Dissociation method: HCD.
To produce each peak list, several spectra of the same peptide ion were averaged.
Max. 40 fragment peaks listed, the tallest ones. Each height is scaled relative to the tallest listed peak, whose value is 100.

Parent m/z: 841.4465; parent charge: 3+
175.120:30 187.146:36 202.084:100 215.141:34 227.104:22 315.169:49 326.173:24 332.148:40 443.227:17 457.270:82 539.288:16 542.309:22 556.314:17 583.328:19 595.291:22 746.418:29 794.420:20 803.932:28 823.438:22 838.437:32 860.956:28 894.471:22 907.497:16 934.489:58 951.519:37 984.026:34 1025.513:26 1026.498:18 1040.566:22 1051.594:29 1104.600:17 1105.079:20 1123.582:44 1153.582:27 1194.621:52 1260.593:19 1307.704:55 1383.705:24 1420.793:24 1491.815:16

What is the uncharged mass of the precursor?
2521.318 Da, calculated as (m/z − 1.00728) × 3.

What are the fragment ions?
[(175.120, "y1"), (202.084, "b2"), (315.169, "b3"), (443.227, "b4"), (539.288, "b5-NH3"), (556.314, "b5"), (595.291, "y4"), (746.418, "y13++"), (794.420, "y6"), (803.932, "y14++"), (860.956, "y15++"), (934.489, "y16++"), (984.026, "y17++"), (1040.566, "y18++"), (1104.600, "y19++"), (1123.582, "y9"), (1194.621, "y10"), (1307.704, "y11"), (1420.793, "y12"), (1491.815, "y13")]

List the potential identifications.
SNIQLVFNN(+0.98)AILASEIAKEYQR
Probability correct: 85%
Other possibilities: SNIQLVFN(+0.98)NAILASEIAKEYQR - 10%